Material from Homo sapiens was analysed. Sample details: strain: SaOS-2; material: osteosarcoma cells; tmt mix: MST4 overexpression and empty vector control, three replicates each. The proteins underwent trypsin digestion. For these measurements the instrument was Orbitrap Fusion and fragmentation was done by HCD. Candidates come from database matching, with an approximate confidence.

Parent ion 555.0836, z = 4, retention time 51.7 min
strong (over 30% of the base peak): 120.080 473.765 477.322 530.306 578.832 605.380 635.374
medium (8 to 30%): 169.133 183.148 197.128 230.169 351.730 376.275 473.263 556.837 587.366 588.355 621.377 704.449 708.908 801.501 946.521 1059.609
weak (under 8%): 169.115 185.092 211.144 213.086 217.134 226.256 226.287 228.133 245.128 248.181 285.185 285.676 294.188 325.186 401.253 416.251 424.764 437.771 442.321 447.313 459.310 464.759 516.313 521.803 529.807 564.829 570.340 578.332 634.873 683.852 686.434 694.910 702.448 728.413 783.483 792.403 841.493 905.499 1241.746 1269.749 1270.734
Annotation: 376.275 is y1+ +K[+229.1629], 477.322 is y2+ +T, 605.380 is y3+ +Q, 704.449 is y4+ +V, 801.501 is y5+ +P, 401.253 is y5++, 702.448 is b2+ +[+229.1629]-K[+229.1629]D, 351.730 is b2++, 416.251 is b3++ +E, 946.521 is b4+ +D, 473.765 is b4++, 1059.609 is b5+ +I, 530.306 is b5++, 578.832 is b6++ +P, 1269.749 is b7+ +L, 635.374 is b7++, 708.908 is b8++ +F, 459.310 is y2-H2O+, 587.366 is y3-H2O+, 588.355 is y3-NH3+, 294.188 is y3-H2O++, 686.434 is y4-H2O+, 783.483 is y5-H2O+, 464.759 is b4-H2O++, 1241.746 is a7+, 169.133 is PV-CO internal, 183.148 is IP-CO internal, 197.128 is PV internal, 211.144 is IP internal, 217.134 is FP-CO internal, 228.133 is VQ internal, 245.128 is FP internal, 325.186 is PVQ internal, 120.080 is immonium F, 230.169 is tag ion
Suggested sequence: [+229.1629]-K[+229.1629]DEDIPLFPVQTK[+229.1629] (confidence 99%)
Formula: C94[13C]12H172N19[15N]3O28 | Monoisotopic mass: 2216.3025 Da | Error: +1.3 ppm | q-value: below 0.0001 | Organism: Homo sapiens | Neutral mass: 2216.305 Da | Order not shown by the fragments: K1-D2